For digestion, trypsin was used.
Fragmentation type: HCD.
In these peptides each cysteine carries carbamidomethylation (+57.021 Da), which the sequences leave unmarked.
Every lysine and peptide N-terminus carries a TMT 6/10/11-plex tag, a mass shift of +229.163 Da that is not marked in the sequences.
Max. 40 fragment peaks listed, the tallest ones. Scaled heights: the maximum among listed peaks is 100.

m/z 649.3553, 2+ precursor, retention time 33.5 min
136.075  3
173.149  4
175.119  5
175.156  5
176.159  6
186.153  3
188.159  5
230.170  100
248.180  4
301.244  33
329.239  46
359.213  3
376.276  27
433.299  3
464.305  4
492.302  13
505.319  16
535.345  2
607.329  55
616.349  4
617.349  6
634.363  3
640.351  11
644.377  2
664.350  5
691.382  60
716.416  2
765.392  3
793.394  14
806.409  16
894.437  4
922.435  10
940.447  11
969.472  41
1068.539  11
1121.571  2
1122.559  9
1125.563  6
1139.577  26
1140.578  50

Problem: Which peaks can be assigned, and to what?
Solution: y1 = 376.276; y2 = 505.319; y3 = 634.363; y4 = 691.382; y5 = 806.409; y6 = 969.472; b1 = 329.239; b2 = 492.302; b3 = 607.329; b4 = 664.350; b5 = 793.394; b6 = 922.435; y3-18 = 616.349; a1 = 301.244; a2 = 464.305; a5 = 765.392; a6 = 894.437; precursor-18^2 = 640.351; Y immonium = 136.075; intact tag = 230.170

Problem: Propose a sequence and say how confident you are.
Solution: VYDGEEK
Confidence in the match: 0.99